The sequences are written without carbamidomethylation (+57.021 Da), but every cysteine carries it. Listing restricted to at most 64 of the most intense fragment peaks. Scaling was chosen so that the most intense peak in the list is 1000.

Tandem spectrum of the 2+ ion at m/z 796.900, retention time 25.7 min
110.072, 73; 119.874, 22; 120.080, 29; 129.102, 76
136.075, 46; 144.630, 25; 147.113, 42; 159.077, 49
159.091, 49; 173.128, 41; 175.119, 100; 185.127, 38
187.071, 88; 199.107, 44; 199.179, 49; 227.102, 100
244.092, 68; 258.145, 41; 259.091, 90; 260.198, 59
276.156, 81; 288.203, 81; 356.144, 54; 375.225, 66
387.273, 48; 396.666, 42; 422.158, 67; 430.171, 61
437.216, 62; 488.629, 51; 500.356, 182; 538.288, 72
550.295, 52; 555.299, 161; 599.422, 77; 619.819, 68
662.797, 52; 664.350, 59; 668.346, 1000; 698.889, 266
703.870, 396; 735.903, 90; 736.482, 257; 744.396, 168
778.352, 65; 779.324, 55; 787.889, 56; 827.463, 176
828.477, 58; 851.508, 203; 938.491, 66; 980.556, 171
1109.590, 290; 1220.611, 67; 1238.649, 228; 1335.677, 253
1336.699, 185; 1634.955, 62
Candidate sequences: {"ADAPEEEDHVLVLR": "high, 99%"}
Monoisotopic mass: 1591.7842 Da; Share of listed intensity explained: 63%; Protein: Protein disulfide-isomerase (P4HB, P07237); Location: 17-30; Species: Homo sapiens; Neutral mass: 1591.785 Da; Residues whose order the peaks leave open: A1-D2
Annotation: 110.072: imm(H), 159.077: a2, 175.119: y1, 187.071: b2, 199.107: internal PE-CO, 227.102: internal PE, 259.091: internal EE, 288.203: y2, 356.144: internal PEE, 387.273: y3, 500.356: y4, 555.299: y9++, 599.422: y5, 619.819: y10++, 668.346: y11++, 703.870: y12++, 736.482: y6, 787.889: precursor-H2O++, 851.508: y7, 980.556: y8, 1109.590: y9, 1220.611: y10-H2O, 1238.649: y10, 1335.677: y11

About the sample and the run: The sample originates from Homo sapiens. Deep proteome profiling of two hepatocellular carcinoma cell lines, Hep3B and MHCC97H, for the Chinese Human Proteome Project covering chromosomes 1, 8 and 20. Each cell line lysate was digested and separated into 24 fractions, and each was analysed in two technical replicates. Recorded for this sample: run type: fraction series; strain: MHCC97H; material: cells; health: hepatocellular carcinoma; method: Q Exactive, data-dependent LC-MS/MS; fraction: fraction 17. The fragments were produced by HCD.